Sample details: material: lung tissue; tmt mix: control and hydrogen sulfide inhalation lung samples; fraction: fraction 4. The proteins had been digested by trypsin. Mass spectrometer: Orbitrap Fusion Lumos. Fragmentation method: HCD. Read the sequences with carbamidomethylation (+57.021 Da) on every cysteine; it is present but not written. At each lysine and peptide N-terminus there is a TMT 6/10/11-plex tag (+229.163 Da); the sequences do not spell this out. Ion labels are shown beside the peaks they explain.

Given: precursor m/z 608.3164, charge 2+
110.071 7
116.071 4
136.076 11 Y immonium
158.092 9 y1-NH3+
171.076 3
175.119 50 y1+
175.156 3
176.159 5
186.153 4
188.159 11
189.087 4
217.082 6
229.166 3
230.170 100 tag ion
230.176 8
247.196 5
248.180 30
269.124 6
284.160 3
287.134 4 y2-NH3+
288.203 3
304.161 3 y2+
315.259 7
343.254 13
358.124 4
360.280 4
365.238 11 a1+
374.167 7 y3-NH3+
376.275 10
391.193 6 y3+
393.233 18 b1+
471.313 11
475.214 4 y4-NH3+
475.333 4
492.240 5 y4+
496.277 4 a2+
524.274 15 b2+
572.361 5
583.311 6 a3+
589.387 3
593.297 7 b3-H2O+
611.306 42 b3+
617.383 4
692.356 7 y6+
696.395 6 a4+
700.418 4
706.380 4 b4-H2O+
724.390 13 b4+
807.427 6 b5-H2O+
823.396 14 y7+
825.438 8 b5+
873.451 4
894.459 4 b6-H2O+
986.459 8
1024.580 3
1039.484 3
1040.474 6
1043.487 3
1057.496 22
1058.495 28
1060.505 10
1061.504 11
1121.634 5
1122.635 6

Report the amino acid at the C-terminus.
Arginine (R)

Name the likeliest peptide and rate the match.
{"YMSITSER": "99%"}